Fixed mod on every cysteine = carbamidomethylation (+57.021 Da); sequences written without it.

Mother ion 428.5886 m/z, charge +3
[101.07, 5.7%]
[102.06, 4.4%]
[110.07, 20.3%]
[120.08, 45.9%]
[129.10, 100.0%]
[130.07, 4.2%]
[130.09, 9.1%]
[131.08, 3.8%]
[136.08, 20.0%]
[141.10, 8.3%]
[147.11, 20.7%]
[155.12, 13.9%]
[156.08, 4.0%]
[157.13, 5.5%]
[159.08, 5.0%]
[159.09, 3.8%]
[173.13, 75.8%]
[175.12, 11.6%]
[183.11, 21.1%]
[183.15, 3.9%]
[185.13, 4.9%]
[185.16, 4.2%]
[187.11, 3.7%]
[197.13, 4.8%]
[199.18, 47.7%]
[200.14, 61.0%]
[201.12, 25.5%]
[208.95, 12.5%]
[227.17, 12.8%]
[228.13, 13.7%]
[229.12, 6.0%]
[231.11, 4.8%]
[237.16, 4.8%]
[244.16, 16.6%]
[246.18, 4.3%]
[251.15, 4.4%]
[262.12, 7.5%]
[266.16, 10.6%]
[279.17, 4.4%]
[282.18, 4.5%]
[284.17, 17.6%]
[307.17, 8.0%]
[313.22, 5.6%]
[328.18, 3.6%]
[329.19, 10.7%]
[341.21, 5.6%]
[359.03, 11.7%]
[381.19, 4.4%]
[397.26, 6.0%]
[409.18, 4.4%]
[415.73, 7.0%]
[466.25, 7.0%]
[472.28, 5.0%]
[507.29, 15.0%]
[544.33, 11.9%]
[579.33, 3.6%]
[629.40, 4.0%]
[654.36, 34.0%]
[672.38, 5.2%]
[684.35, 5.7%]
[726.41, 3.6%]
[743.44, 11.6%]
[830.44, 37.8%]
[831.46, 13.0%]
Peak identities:
147.11 y1 +K
284.17 y2 +H
397.26 y3 +L
544.33 y4 +F
672.38 y5 +Q
830.44 y7 +SA
415.73 y7++
472.28 y8++ +I
228.13 b2 +NL
341.21 b3 +L
129.10 y1-H2O
130.09 y1-NH3
266.16 y2-H2O
328.18 y5-NH3++
200.14 a2
313.22 a3
101.07 Q immonium
110.07 H immonium
120.08 F immonium
Possible sequences:
- NLLISAQFLHK | 0.99
Modifications: none
Molecular formula: C60H98N16O15
Monoisotopic mass: 1282.7398 Da
Precursor mass error: +3.3 ppm
Explained intensity: 44%
Cleavages seen: 8 of 10
Observed mass: 1282.744 Da
Order taken from the database: N1-L2, S5-A6

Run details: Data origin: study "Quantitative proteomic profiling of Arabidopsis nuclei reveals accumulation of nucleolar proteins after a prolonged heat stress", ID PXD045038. The material is from Arabidopsis thaliana. The study asks how heat stress changes the nuclear proteome of Arabidopsis seedlings. Nuclei were isolated from 15-day-old Col-0 seedlings at 22 °C, after 37 °C for 4 h or 24 h, and after 24 h recovery at 22 °C, with three biological replicates each, and analysed by label-free quantification. The sample: strain: Col-0; material: seedling nuclei; time: 15-day-old seedlings; medium: MS medium with 1% sucrose; extract: nuclear protein extract. The digestion used trypsin. Run on Q Exactive Plus.